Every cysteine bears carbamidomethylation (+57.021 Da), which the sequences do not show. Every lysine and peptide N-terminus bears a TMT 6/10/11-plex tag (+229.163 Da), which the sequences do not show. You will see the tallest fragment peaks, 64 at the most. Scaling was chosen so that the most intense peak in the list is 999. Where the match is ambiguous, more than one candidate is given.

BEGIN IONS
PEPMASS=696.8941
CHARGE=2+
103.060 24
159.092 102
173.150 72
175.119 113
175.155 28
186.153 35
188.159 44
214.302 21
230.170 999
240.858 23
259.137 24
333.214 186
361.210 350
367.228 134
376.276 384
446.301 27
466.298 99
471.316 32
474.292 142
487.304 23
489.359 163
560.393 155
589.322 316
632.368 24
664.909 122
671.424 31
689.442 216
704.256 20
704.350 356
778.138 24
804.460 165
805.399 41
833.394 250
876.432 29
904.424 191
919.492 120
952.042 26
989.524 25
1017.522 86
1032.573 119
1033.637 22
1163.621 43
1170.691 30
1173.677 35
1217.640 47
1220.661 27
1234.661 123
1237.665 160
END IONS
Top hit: MIDDEALK
ID confidence: confident
Mods: only the fixed ones
Theoretical neutral mass: 1391.7736 Da
Error: +0.0 ppm
Source protein: 5'-AMP-activated protein kinase catalytic subunit alpha-1 (PRKAA1, Q13131)
Location: 298-305
Species: Homo sapiens
Specificity: one end was not made by the enzyme
Residues whose order the peaks leave open: none
Matched peaks: 230.170 [tag ion] | 333.214 [a1] | 361.210 [b1] | 376.276 [y1] | 446.301 [a2] | 474.292 [b2] | 489.359 [y2] | 560.393 [y3] | 589.322 [b3] | 671.424 [y4-H2O] | 689.442 [y4] | 704.350 [b4] | 804.460 [y5] | 805.399 [a5] | 833.394 [b5] | 876.432 [a6] | 904.424 [b6] | 919.492 [y6] | 1017.522 [b7] | 1032.573 [y7]

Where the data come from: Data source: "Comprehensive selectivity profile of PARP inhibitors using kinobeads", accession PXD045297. The sample is from Homo sapiens. Conditions of this sample: material: lysate mix of HEK293, K-562, HepG2 cells and placenta; method: kinobeads pull-down, TMT labelled. The protease used was trypsin.